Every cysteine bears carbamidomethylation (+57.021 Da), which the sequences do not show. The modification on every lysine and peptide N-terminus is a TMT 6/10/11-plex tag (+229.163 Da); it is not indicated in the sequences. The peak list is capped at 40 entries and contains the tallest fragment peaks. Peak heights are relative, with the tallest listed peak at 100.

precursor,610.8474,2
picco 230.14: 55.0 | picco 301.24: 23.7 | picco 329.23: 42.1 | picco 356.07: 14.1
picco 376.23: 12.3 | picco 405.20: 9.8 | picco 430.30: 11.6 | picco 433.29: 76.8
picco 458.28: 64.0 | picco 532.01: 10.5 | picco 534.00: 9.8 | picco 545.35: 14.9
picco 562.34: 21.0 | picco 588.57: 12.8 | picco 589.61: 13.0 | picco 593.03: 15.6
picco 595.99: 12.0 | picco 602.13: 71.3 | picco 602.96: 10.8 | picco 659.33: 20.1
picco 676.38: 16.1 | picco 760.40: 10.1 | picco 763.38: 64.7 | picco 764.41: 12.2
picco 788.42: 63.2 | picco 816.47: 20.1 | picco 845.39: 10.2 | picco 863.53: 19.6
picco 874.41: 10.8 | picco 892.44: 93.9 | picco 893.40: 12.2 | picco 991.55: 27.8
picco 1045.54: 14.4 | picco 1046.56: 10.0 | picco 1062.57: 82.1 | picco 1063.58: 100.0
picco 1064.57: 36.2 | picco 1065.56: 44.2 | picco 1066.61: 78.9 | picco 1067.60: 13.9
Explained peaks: 376.23 [y1] | 433.29 [y2] | 562.34 [y3] | 676.38 [y4] | 763.38 [y5] | 892.44 [y6] | 329.23 [b1] | 458.28 [b2] | 545.35 [b3] | 659.33 [b4] | 788.42 [b5] | 845.39 [b6] | 874.41 [y6-H2O] | 301.24 [a1] | 430.30 [a2] | 760.40 [a5] | 602.13 [precursor-H2O++] | 764.41 [y5 13C] | 893.40 [y6 13C]
Possible sequences:
- VESNEGK 0.99
PTMs: only the fixed ones; Chemical formula: C46[13C]8H91N11[15N]2O18; Error: -1.0 ppm; Order not fixed by the main ion series: none

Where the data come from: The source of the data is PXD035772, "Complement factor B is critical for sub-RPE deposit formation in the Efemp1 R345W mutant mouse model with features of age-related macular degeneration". Source organism: Mus musculus. Protein cleavage by trypsin. Fragment spectra were generated by CID and measured on Orbitrap Fusion Lumos. Fragment tolerance: 0.5 m/z.